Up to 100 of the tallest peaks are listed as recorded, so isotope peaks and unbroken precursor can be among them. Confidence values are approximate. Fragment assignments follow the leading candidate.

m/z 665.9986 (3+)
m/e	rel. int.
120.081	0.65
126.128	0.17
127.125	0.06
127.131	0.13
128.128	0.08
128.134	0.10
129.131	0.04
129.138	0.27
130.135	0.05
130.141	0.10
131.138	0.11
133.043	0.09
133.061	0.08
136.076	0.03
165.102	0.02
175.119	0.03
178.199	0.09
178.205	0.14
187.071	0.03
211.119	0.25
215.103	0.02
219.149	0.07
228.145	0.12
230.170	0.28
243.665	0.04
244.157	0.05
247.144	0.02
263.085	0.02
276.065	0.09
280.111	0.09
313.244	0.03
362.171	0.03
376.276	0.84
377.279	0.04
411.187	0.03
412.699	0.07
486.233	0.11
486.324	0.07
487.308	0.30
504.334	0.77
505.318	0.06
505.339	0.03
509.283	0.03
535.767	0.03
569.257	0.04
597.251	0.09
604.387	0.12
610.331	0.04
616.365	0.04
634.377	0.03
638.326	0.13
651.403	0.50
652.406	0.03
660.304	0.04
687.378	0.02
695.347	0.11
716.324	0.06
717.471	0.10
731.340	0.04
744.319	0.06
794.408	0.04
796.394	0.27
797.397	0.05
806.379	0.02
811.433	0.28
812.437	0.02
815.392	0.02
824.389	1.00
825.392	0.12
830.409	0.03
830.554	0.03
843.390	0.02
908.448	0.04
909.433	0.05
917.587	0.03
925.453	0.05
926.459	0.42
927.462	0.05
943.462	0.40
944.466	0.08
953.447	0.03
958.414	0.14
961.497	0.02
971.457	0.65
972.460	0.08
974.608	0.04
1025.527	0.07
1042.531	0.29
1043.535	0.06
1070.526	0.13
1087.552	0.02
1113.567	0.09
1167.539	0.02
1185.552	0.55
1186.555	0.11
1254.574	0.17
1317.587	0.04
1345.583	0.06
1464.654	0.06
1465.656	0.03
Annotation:
824.389,b8
376.276,y1
504.334,y2
120.081,F immonium
971.457,b9
1185.552,b11
651.403,y3
926.459,y5
943.462,a9
487.308,y2-17
1042.531,a10
811.433,y4
230.170,cleaved tag
129.138,reporter
796.394,a8
211.119,b2-17
126.128,reporter
638.326,b6
1070.526,b10
127.131,reporter
228.145,b2
825.392,b8 iso1
131.138,reporter
1186.555,b11 iso1
695.347,b7
486.233,b9^2+
130.141,reporter
128.134,reporter
276.065,internal DC(+57.02)
597.251,internal PPSEGE
133.043,C(cam) immonium
972.460,b9 iso1
128.128,reporter
944.466,a9 iso1
486.324,y2-18
412.699,b8^2+
219.149,internal FV-28
1025.527,y6
1345.583,b12
127.125,reporter
1043.535,a10 iso1
130.135,reporter
244.157,y2-17^2+
909.433,y5-17
927.462,y5 iso1
797.397,a8 iso1
1317.587,a12
908.448,y5-18
129.131,reporter
610.331,a6
794.408,y4-17
377.279,y1 iso1
634.377,y3-17
362.171,internal FVD
535.767,b10^2+
411.187,internal PPSE
505.339,y2 iso1
187.071,internal EG
652.406,y3 iso1
953.447,b9-18
509.283,b5
1167.539,b11-18
215.103,internal VD
812.437,y4 iso1
247.144,internal FV
806.379,b8-18
Interpretation: ARPPSEGEFVDC(+57.02)FQK(+229.16)
Assignment confidence: near certain
Mods: carbamidomethylation on C12 and a TMT 6/10/11-plex tag on K15; Error: +0.8 ppm; Species: Mus musculus; Measured neutral mass: 1994.974 Da

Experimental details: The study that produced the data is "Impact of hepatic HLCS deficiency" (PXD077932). The origin of the sample is Mus musculus. Sample details: run type: fraction series; material: liver; genotype: Hlcs floxed; time: 24 h fasted; tmt mix: eGFP-injected control and iCre-injected Hlcs liver knockout; fraction: 21. The sample was digested using trypsin. Acquisition: HCD on Orbitrap Fusion Lumos.